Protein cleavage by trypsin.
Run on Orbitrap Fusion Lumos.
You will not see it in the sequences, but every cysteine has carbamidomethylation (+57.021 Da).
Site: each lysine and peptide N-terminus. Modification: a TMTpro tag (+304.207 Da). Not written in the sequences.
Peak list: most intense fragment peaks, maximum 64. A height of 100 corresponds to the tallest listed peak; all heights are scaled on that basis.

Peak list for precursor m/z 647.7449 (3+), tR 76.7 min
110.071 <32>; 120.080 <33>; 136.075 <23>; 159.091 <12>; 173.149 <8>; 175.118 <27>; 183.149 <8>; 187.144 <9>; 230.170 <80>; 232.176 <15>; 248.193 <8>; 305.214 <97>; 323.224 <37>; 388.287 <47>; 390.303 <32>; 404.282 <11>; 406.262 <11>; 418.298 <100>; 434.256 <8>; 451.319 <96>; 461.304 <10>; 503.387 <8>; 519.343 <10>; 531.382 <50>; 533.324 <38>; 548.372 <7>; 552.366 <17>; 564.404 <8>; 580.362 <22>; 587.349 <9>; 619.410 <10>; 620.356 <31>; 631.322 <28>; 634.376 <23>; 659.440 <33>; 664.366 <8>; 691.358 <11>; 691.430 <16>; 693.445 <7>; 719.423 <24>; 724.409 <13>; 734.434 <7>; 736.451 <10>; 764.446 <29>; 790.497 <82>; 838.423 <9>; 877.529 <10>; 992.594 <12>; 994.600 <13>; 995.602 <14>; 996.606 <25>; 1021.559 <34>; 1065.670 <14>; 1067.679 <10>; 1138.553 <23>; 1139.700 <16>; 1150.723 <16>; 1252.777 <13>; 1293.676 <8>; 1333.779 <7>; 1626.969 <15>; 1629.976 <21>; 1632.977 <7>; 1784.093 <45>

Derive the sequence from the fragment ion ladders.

Precursor m/z = 647.7449, charge = 3+, neutral mass = 1940.213 Da.

y series, read from the C-terminus, starting from water plus a proton (19.018):
y1 451.319: +432.301 = K(+304.21)
y2 580.362: +129.043 = E
y3 693.445: +113.083 = L/I
y4 790.497: +97.052 = P
Step from the final y ion to the whole peptide (MH+): 1150.72 = a gap (residues unknown)

b series (read from the N-terminus; start 1.007, a proton):
b1 418.298: +417.291 = L/I with the terminal +304.21
b2 533.324: +115.026 = D
b3 620.356: +87.032 = S
b4 719.423: +99.067 = V

Across the two ladders, b 719.423 to the complement of y 790.497: 432.31 = K(+304.21)

Calculated mass 1940.213 Da; matched peptide LDSVKPLEK. The mass differences alone cannot distinguish L from I.

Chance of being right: 0.99
Identified fragments: intact tag (305.21); a1 (390.30); b1 (418.30); y1 (451.32); b2 (533.32); y2 (580.36); int. SVK (619.41); b3 (620.36); a4 (691.43); y3 (693.45); b4 (719.42); int. DSVK (734.43); y4 (790.50)